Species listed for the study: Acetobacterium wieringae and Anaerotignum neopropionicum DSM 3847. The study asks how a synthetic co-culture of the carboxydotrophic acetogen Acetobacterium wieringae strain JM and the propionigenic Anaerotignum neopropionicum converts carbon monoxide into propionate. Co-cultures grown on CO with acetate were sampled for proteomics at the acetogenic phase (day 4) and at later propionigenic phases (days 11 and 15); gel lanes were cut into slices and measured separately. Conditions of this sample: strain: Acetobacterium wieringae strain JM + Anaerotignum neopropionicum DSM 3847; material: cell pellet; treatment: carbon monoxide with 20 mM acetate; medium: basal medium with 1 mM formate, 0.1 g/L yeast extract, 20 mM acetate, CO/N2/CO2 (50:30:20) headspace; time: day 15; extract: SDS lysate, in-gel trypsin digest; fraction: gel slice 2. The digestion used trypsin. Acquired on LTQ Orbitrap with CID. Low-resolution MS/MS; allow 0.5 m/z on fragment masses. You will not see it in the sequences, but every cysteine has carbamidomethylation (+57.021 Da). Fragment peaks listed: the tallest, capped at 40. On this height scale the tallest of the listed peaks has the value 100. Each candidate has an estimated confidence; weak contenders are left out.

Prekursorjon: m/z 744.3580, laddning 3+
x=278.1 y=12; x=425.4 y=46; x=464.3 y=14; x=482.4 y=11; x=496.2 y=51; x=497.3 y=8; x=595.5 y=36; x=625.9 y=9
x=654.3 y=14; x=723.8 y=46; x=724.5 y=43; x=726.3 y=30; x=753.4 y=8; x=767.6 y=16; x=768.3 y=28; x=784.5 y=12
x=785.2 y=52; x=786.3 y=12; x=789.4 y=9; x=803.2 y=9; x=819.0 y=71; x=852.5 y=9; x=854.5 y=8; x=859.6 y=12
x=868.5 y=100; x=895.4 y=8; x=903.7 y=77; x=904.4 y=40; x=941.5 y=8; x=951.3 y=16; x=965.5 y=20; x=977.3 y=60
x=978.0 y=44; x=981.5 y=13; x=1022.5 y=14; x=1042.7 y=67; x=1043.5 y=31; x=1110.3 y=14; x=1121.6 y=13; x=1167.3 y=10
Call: ASM[Oxidation]YNAMPVEGVEQLVAFMK
Assignment confidence: probable, 95%
Elemental formula: C98H155N23O30S3 | Calculated mass: 2230.0472 Da | Precursor error: +2.2 ppm | Cleavages seen: 11 of 19 | From protein: Phosphoserine aminotransferase (serC, A0A136WHW9) | Position in protein: 335-354
Assignments: 278.1 y2, 425.4 y3, 496.2 y4, 497.3 y4 M+1, 595.5 y5, 625.9 y11^2, 654.3 b6, 723.8 y13^2, 753.4 b14-H2O^2, 768.3 b7-NH3, 785.2 b7, 786.3 b7 M+1, 789.4 y14^2, 819.0 b15^2, 854.5 a8, 859.6 b16-H2O^2, 868.5 b16^2, 903.7 b17^2, 965.5 y8, 977.3 b18^2, 981.5 b9, 1042.7 b19^2, 1110.3 b10, 1121.6 y10, 1167.3 b11